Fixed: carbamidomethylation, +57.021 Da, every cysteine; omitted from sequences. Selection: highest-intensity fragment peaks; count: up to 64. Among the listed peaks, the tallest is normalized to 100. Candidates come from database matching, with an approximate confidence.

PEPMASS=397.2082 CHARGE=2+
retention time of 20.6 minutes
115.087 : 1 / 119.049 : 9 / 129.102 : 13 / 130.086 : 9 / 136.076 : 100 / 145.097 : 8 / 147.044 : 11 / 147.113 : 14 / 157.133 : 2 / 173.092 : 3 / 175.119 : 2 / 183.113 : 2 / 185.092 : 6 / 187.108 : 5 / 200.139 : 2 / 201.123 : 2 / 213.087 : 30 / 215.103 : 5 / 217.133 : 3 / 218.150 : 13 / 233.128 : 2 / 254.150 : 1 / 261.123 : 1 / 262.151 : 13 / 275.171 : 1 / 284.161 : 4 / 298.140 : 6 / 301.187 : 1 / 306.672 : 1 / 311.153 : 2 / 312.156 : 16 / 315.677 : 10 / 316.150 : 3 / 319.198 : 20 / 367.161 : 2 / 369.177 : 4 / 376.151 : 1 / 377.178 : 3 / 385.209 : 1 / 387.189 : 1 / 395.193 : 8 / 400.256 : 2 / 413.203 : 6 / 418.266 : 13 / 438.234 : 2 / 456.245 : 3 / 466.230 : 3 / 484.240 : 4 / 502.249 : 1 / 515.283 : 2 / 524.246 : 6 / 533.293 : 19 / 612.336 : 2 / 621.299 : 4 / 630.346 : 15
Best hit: YPDVTAK, probability 0.99
Modified residues: none
Elemental formula: C36H56N8O12
Precursor error: +0.1 ppm
Bond coverage: 6 of 6
Observed mass: 792.402 Da
Ions assigned: y1-H2O 129.102, y1-NH3 130.086, imm Y 136.076, internal TA-CO 145.097, y1 147.113, internal TA 173.092, internal PD-CO 185.092, internal DV-CO 187.108, y2-H2O 200.139, y2-NH3 201.123, internal PD 213.087, internal DV 215.103, y2 218.150, a2 233.128, b2 261.123, internal DVT-H2O 298.140, y3-H2O 301.187, y6-H2O 2+ 306.672, internal PDV 312.156, y6 2+ 315.677, internal DVT 316.150, y3 319.198, b3 376.151, internal DVTA 387.189, y4-H2O 400.256, internal PDVT 413.203, y4 418.266, internal PDVTA 484.240, y5-H2O 515.283, y5 533.293, y6-H2O 612.336, y6 630.346

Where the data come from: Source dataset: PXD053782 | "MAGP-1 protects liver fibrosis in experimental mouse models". Sample species: Mus musculus. Sample conditions: material: liver extracellular matrix scaffold; genotype: wild type (Mfap2+/+ littermate); treatment: carbon tetrachloride (CCl4) injection; time: 8 weeks of CCl4; extract: decellularized insoluble matrix, in-solution digest. The peptides come from proteins digested with trypsin. Measured on LTQ Orbitrap Elite (HCD).